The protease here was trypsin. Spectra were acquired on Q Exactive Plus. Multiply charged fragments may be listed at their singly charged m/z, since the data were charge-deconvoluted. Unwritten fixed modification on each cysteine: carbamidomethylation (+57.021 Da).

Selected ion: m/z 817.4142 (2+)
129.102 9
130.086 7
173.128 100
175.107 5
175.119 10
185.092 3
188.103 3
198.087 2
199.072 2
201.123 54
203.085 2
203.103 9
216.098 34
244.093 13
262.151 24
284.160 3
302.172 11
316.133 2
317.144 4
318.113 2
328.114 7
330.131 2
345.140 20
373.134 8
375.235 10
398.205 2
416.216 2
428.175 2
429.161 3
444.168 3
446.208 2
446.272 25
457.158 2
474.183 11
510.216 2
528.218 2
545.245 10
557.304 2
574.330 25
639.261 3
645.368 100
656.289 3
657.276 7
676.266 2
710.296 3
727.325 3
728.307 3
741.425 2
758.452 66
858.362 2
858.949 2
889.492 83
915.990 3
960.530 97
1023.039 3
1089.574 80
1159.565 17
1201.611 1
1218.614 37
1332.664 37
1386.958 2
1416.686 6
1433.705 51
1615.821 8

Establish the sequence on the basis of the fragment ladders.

The precursor ion (m/z 817.4142, charge 2+) has a neutral mass of 1632.814 Da.

y series from the C-terminal end, starting value H2O + H+ (19.018):
y1 175.119: +156.101 = R
y2 262.151: +87.032 = S
y3 375.235: +113.084 = L/I
y4 446.272: +71.037 = A
y5 574.330: +128.058 = Q
y6 645.368: +71.038 = A
y7 758.452: +113.084 = L/I
y8 889.492: +131.040 = M
y9 960.530: +71.038 = A
y10 1089.574: +129.044 = E
y11 1218.614: +129.040 = E
y12 1332.664: +114.050 = N
y13 1433.705: +101.041 = T
From the last y ion to the whole peptide (MH+): 200.12 = perhaps L/I + S, or T + V (order unknown)

Beginning at a proton (1.007), read the b ions from the N-terminus:
b2 201.123: +200.116 = perhaps L/I + S, or T + V (order unknown)
b3 302.172: +101.049 = T
b4 416.216: +114.044 = N

So far the sequence reads <gap 200.116>TNEEAMLAQALSR, with masses in place of the unread parts. Each L may be isoleucine.

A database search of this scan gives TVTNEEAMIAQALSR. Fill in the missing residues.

TV accounts for the 200.116 gap (calc. 200.116).
The whole peptide comes to 1632.814 Da, against 1632.814 measured.

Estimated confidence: very high
Peak assignments:
a(2) 173.128
y(1) 175.119
TN-CO internal 188.103
TN-H2O internal 198.087
b(2) 201.123
AM internal 203.085
TN internal 216.098
NE internal 244.093
y(2) 262.151
b(3)-H2O 284.160
b(3) 302.172
EEA internal 330.131
TNE internal 345.140
NEE internal 373.134
y(3) 375.235
b(4)-H2O 398.205
b(4) 416.216
y(4) 446.272
TNEE internal 474.183
y(5)-NH3 557.304
y(5) 574.330
y(6) 645.368
b(6)-H2O 656.289
b(6)-NH3 657.276
b(7)-H2O 727.325
b(7)-NH3 728.307
y(7)-NH3 741.425
y(7) 758.452
b(8)-H2O 858.362
y(8) 889.492
y(9) 960.530
y(10) 1089.574
y(11) 1218.614
y(12) 1332.664
y(13)-NH3 1416.686
y(13) 1433.705